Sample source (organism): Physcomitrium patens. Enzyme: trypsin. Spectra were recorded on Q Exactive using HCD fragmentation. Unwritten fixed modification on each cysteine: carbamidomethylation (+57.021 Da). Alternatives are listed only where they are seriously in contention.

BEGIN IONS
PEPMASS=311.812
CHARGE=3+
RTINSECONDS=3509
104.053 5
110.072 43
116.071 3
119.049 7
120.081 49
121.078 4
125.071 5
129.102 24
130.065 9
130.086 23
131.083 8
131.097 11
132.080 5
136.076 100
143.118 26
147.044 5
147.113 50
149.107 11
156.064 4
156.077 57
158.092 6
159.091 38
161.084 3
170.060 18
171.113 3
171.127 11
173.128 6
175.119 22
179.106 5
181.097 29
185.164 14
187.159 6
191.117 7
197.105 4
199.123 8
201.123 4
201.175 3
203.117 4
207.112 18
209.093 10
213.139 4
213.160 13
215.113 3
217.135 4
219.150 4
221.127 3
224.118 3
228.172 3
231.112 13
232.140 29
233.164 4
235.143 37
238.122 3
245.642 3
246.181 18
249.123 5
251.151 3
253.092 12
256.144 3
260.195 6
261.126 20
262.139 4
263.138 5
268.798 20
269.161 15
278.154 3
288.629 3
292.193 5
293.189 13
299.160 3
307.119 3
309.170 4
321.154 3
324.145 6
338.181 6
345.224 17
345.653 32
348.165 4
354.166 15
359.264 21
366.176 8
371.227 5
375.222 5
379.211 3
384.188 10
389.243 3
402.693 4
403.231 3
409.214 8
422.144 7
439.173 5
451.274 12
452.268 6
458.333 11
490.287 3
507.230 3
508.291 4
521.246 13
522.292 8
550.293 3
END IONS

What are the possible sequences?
{"EPWHDIH": "99%"}

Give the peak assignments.
y1 at 156.077 | imm(H) at 110.072 | imm(W) at 159.091 | y6³⁺ at 268.798 | y4²⁺ at 261.126 | y2 at 269.161 | y5²⁺ at 354.166 | y4 at 521.246 | y3 at 384.188 | b2-H2O at 209.093 | y3-H2O at 366.176 | internal WHD at 439.173 | y6²⁺ at 402.693 | y2-H2O at 251.151